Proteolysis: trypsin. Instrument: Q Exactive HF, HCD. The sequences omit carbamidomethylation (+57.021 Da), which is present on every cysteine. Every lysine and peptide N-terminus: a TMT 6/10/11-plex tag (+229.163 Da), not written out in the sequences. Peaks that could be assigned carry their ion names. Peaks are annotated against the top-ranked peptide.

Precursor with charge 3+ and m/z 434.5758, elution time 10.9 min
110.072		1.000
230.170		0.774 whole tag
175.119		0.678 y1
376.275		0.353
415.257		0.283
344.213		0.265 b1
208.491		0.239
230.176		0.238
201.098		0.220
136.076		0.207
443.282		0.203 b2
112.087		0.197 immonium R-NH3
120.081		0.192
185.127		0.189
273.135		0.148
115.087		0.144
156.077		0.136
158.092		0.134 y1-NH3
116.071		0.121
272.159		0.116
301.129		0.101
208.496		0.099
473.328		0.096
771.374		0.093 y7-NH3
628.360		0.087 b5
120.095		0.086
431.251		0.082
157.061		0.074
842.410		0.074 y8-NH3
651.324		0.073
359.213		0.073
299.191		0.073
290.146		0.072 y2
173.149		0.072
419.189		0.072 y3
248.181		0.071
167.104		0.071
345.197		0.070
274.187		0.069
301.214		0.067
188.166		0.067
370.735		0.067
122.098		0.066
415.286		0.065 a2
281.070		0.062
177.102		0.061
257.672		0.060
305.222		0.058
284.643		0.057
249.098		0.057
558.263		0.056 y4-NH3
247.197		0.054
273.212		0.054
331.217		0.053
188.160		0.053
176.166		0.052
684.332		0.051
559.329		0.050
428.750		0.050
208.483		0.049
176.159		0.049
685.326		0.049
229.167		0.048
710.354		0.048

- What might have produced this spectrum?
  NVAGGVREDR
Assignment confidence: secure

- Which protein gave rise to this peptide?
  Mitochondrial Rho GTPase 2 (RHOT2, Q8IXI1), residues 236 to 245.

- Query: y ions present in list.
  y1, y2 and y3.

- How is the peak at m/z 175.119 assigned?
  That's y1 at m/z 175.119, in other words the last residue (R), charge 1+.

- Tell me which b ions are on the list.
  b1, b2 and b5.